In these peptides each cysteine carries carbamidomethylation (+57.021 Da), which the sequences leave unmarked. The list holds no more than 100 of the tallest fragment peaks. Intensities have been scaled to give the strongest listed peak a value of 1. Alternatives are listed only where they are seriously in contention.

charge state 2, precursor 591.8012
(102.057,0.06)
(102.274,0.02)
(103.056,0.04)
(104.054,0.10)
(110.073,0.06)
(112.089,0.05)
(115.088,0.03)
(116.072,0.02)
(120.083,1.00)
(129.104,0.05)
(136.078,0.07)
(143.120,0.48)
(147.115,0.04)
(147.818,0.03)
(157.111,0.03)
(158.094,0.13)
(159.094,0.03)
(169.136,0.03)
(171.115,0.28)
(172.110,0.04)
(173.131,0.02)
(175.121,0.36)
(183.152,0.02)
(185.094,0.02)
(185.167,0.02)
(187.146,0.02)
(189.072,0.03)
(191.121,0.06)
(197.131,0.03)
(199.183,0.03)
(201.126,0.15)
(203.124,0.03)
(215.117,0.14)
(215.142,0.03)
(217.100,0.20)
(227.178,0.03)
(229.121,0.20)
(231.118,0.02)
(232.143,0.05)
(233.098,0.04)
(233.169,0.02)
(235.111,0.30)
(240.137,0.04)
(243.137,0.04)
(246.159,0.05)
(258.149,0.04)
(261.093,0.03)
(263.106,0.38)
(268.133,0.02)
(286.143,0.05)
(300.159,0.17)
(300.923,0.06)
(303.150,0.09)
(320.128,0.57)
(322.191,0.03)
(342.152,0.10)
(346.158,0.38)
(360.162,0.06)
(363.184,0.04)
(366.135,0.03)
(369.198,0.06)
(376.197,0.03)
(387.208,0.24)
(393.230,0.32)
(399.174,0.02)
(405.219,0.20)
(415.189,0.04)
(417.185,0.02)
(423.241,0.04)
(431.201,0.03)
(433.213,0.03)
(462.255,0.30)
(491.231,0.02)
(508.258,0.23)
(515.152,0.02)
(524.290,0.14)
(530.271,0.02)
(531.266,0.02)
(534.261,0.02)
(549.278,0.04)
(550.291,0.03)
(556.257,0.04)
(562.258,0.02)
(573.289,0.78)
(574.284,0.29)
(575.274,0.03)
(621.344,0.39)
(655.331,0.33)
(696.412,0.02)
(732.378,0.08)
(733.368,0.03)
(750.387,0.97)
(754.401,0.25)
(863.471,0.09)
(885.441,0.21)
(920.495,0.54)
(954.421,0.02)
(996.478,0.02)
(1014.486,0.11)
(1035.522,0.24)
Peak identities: 102.057 (imm E), 112.089 (imm R-NH3), 120.083 (imm F), 143.120 (int GI-CO), 157.111 (y1-H2O), 158.094 (y1-NH3), 171.115 (int GI), 175.121 (y1), 201.126 (int ID-CO), 215.142 (int IE-CO), 229.121 (int ID), 235.111 (a2), 243.137 (int IE), 246.159 (y2), 263.106 (b2), 286.143 (int DGI), 300.159 (int GIE), 320.128 (b3), 393.230 (y3), 405.219 (a4), 415.189 (int DGIE), 433.213 (b4), 491.231 (y4-NH3), 508.258 (y4), 534.261 (a5), 562.258 (b5), 621.344 (y5), 732.378 (y6-H2O), 750.387 (y6), 863.471 (y7), 920.495 (y8), 1035.522 (y9)
First choice: FDGIEIDFAR
Chance of being right: 0.99
Modifications: none | Chemical formula: C54H79N13O17 | Precursor error: +13.7 ppm | Explained intensity: 58% | Cleavages seen: 9 of 9 | Protein match: dTTP/UTP pyrophosphatase (RAK27_06435, A0AAW9JXD6) | Precursor neutral mass: 1181.588 Da

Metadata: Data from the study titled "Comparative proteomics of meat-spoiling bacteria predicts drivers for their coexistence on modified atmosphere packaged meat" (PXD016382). Experimental condition: material: bacterial cells; medium: meat simulation medium; time: exponential growth phase. Cleaved with trypsin. The measurements used Q Exactive HF-X as the mass spectrometer and HCD for fragmentation.